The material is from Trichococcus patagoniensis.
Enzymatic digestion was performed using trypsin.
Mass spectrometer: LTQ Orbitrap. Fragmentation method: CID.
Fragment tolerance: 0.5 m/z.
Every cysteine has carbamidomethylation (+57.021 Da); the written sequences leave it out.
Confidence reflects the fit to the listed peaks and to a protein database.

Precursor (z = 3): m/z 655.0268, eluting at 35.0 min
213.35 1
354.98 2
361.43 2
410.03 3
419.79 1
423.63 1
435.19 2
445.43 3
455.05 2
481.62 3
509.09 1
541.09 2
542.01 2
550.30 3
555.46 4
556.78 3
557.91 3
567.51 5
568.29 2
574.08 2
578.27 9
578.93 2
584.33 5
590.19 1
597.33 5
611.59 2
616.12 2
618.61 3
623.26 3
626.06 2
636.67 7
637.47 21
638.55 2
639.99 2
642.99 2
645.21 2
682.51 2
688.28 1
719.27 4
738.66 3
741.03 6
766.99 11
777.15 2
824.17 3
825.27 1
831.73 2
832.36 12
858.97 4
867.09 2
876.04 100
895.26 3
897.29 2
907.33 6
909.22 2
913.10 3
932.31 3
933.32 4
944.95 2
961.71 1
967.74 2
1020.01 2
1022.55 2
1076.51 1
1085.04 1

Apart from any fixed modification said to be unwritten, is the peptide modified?
Modifications to report: none.

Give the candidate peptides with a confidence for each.
VLSMGPEDVKAFEALKTK
Probability: 0.99

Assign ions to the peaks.
876.04 → y16++
637.47 → b12++
832.36 → y15++
766.99 → y14++
578.27 → y16-H2O+++

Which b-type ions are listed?
b12.

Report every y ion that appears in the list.
y14, y15 and y16.

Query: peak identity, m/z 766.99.
m/z 766.99 is labelled y14++, which refers to the last 14 residues (GPEDVKAFEALKTK), charge 2+.